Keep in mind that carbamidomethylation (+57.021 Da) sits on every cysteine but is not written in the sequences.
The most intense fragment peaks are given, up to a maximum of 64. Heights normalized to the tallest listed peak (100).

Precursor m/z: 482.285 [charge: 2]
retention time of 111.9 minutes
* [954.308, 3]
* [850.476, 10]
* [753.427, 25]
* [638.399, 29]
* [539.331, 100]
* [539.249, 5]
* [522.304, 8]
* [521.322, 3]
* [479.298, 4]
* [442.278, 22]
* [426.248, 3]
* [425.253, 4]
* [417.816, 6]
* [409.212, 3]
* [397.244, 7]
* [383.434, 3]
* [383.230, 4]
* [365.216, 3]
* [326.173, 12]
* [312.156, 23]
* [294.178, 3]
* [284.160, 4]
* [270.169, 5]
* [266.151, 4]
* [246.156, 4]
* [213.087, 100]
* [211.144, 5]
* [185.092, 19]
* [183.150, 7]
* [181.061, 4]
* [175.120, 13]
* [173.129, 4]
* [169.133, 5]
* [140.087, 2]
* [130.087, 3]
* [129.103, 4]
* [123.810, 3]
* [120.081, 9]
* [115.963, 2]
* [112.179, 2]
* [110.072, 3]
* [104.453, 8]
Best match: IPDVPPVAR
How sure: 99%
Next best: none in contention
PTMs: none
Chemical formula: C44H74N12O12
Explained intensity: 80%
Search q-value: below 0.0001
From protein: Phenylalanine--tRNA ligase beta subunit (pheT, Q7WKR4)
Position in protein: 472-480
Organism: Bordetella bronchiseptica
Measured neutral mass: 962.555 Da
Stretches of unproven order: P6-V7
Fragment matches: 213.087 int(PD), 539.331 y5, 638.399 y6, 753.427 y7, 312.156 int(PDV), 442.278 y4, 185.092 int(PD-28), 175.120 y1, 326.173 b3, 850.476 y8, 522.304 y5-17, 183.150 a2, 270.169 y5^2, 211.144 b2, 425.253 y4-17, 246.156 y2, 365.216 int(PPVA), 409.212 int(PDVP)

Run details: In terms of species, the sample is from Bordetella bronchiseptica. The sample: material: cells; medium: Stainer-Scholte medium. Cleavage enzyme: trypsin. Data were collected on Q Exactive.